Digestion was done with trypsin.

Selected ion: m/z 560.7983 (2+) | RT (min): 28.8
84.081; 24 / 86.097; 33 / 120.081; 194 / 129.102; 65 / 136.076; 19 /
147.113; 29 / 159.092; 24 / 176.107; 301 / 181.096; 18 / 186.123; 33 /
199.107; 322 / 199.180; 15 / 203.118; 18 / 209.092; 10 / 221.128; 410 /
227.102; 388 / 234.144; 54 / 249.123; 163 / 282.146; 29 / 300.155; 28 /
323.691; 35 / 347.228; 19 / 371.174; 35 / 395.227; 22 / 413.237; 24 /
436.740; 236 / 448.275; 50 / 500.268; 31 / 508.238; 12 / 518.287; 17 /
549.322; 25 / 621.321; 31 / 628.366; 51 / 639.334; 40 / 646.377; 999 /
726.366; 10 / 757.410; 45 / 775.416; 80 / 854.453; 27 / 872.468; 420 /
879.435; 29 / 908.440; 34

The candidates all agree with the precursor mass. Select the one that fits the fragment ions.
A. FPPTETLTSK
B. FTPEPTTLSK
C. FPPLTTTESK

B, that is, FTPEPTTLSK.

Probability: 0.99
What each peak is:
84.081: Imm-K-NH3
86.097: Imm-L/I
120.081: Imm-F
129.102: y1-H2O
147.113: y1
181.096: internal TP-H2O
199.107: internal TP
209.092: internal PE-H2O
221.128: a2
227.102: internal PE
234.144: y2
249.123: b2
282.146: internal PTT-H2O
300.155: internal PTT
323.691: y6++
347.228: y3
413.237: internal PTTL
436.740: y8++
448.275: y4
500.268: internal PTTLS
549.322: y5
628.366: y6-H2O
639.334: internal PEPTTL
646.377: y6
757.410: y7-H2O
775.416: y7
854.453: y8-H2O
872.468: y8